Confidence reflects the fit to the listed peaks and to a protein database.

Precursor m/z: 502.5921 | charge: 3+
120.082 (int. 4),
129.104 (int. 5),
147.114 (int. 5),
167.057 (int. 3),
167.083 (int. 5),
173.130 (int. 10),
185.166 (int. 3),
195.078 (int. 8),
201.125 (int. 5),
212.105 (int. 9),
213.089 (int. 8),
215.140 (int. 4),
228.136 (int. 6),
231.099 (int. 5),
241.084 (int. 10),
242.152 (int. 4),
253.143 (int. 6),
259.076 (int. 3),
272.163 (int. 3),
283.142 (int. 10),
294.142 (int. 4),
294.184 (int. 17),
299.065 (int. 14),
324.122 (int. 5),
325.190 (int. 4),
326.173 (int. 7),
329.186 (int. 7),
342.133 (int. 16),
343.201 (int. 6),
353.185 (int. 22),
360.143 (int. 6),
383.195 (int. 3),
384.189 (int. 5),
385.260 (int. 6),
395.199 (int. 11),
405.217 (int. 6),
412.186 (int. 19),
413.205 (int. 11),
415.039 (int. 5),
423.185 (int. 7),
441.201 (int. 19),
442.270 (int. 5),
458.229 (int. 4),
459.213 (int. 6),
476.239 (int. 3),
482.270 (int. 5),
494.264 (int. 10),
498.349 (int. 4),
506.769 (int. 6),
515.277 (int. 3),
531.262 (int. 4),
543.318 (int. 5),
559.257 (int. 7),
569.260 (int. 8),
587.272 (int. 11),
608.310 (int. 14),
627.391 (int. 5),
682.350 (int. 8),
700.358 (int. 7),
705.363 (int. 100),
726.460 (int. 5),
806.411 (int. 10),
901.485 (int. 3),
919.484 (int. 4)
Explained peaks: 147.11 [y1+ +K] | 294.18 [y2+ +F] | 494.26 [y4+ +AE] | 608.31 [y5+ +N] | 705.36 [y6+ +P] | 353.19 [y6++] | 806.41 [y7+ +T] | 360.14 [b3+ +EET] | 459.21 [b4+ +V] | 587.27 [b5+ +Q] | 700.36 [b6+ +L] | 129.10 [y1-H2O+] | 405.22 [y3-H2O+] | 395.20 [y7-NH3++] | 901.49 [y8-H2O+] | 515.28 [y9-H2O++] | 241.08 [b2-H2O+] | 342.13 [b3-H2O+] | 441.20 [b4-H2O+] | 569.26 [b5-H2O+] | 682.35 [b6-H2O+] | 231.10 [a2+] | 173.13 [int TV-CO] | 201.13 [int TV] | 212.11 [int PN] | 215.14 [int LT] | 228.14 [int VQ] | 242.15 [int QL] | 283.14 [int PNA] | 325.19 [int QLT-H2O] | 329.19 [int TVQ] | 343.20 [int QLT] | 384.19 [int TPNA] | 412.19 [int PNAE] | 442.27 [int TVQL] | 458.23 [int ETVQ] | 559.26 [int PNAEF] | 120.08 [imm(F)]
Best hit: EETVQLTPNAEFK, probability 99%
Mods: none
Calculated mass: 1504.7409 Da
Mass error: +9.0 ppm
Intensity explained: 74%
Cleavages seen: 9 of 12
From protein: Cas scaffolding protein family member 4 (CASS4, Q9NQ75)
Position in protein: 595-607
Protein's organism: Homo sapiens
Precursor neutral mass: 1504.754 Da

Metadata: The analysed material came from Homo sapiens. Proteolysis was carried out with trypsin. Fragmentation used: HCD.